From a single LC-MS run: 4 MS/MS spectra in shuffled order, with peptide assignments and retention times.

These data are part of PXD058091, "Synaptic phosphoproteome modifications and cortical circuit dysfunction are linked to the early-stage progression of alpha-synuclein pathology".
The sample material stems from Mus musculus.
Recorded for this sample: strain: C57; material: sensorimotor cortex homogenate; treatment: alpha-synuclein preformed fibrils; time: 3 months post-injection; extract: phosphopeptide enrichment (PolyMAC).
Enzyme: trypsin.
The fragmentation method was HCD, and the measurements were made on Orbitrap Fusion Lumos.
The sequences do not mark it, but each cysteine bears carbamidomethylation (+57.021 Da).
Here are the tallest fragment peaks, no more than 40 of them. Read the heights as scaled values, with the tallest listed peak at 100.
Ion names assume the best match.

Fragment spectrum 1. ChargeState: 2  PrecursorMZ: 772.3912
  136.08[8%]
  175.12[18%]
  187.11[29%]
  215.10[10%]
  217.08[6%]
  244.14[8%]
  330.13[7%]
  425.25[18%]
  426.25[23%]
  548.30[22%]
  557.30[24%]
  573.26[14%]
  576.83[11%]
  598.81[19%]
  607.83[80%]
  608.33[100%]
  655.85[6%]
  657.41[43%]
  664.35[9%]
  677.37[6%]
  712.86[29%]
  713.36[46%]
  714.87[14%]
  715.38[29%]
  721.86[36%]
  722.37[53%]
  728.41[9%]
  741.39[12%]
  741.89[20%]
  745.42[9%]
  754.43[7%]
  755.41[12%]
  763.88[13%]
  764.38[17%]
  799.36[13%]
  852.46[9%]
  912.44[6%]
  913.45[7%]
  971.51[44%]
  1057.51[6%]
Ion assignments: y6 at 745.42 | y8 +PE at 971.51 | y10^2 +SR at 607.83 | y12^2 +VD at 714.87 | b2 +DV at 215.10 | b3 +D at 330.13 | b5 +SR at 573.26 | b7 +PE at 799.36 | b8 +I at 912.44 | b10^2 +QR at 598.81 | b12^2 +LD at 712.86 | y2-H2O at 217.08 | a2 at 187.11 | precursor-NH3^2 at 763.88 | y10^2 isotope at 608.33 | b12^2 isotope at 713.36 | precursor-NH3^2 isotope at 764.38
Proposed peptide: DVDSRPEIQRLDT (confidence 0.99)
Recorded at 32.8 min

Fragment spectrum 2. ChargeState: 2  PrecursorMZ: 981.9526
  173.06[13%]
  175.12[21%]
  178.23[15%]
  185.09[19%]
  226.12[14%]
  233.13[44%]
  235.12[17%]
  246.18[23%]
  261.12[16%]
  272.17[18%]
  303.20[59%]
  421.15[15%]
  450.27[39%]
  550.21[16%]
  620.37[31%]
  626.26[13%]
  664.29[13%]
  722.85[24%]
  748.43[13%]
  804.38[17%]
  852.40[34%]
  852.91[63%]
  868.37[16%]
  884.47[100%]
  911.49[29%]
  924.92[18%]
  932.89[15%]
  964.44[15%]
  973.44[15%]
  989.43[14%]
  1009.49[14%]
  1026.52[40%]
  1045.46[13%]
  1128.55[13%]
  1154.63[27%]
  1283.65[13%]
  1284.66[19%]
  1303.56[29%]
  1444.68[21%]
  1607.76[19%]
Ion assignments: y2 +VK at 246.18 | y3 +G at 303.20 | y4 +F at 450.27 | y6 +GL at 620.37 | y7 +Q at 748.43 | y8 +Y at 911.49 | y9 +D at 1026.52 | y10 +K at 1154.63 | y11 +E at 1283.65 | y14^2 +PYC at 852.40 | b2 +DG at 173.06 | y9-NH3 at 1009.49 | precursor-NH3^2 at 973.44 | internal PYC at 421.15 | y14^2 isotope at 852.91 | y11 isotope at 1284.66
Proposed peptide: DGSPYCEKDYQGLFGVK (confidence 0.99)
Recorded at 61.1 min

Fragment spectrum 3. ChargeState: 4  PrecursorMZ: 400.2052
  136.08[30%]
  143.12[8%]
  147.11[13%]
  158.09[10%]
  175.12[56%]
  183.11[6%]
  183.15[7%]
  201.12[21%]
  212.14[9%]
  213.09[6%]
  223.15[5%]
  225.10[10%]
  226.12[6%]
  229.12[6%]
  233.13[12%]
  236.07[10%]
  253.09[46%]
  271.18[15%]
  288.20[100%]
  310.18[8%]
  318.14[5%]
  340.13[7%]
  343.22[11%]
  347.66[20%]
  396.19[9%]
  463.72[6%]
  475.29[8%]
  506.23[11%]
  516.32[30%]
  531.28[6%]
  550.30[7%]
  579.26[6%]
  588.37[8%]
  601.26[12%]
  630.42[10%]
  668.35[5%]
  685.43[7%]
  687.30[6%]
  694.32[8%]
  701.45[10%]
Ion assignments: y1 +R at 175.12 | y2 +L at 288.20 | y4 +DI at 516.32 | b2 +DH at 253.09 | b3 +S at 340.13 | b6 +KEP at 694.32 | b6^2 at 347.66 | b7^2 +P at 396.19 | b9^2 +YG at 506.23 | y1-NH3 at 158.09 | y2-NH3 at 271.18 | b5-H2O at 579.26 | a2 at 225.10 | internal DI-CO at 201.12 | internal DI at 229.12 | internal PYG at 318.14 | internal PPYGAD at 601.26 | immonium Y at 136.08
Proposed peptide: DHSKEPPYGADILR (confidence 0.99)
Recorded at 36.2 min

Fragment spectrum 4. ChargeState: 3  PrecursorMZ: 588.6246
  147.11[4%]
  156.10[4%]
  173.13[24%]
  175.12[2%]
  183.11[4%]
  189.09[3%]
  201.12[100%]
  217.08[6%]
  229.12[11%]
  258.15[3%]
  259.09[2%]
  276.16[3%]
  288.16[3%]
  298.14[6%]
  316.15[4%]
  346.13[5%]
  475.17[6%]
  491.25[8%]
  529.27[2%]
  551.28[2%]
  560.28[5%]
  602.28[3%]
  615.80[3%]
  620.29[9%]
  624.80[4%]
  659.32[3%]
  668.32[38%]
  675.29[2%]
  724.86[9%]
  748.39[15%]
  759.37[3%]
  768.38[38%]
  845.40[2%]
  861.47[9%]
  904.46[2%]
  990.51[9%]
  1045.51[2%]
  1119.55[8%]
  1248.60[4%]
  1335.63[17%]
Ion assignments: y1 +K at 147.11 | y2 +E at 276.16 | y4 +SQ at 491.25 | y5 +E at 620.29 | y6 +K at 748.39 | y7 +I at 861.47 | y8 +E at 990.51 | y9 +E at 1119.55 | y9^2 at 560.28 | y10 +E at 1248.60 | y10^2 at 624.80 | y11 +S at 1335.63 | y11^2 at 668.32 | y12^2 +I at 724.86 | y13^2 +S at 768.38 | b2 +DI at 229.12 | b3 +S at 316.15 | y2-H2O at 258.15 | y5-H2O at 602.28 | y9-H2O^2 at 551.28 | y10-H2O^2 at 615.80 | y11-H2O^2 at 659.32 | y13-H2O^2 at 759.37 | b3-H2O at 298.14 | a2 at 201.12 | a3 at 288.16 | internal SE-CO at 189.09 | internal SE at 217.08 | internal EE at 259.09 | internal SEE at 346.13 | internal SEEE at 475.17
Proposed peptide: DISISEEEIKESQEK (confidence 0.99)
Recorded at 36.9 min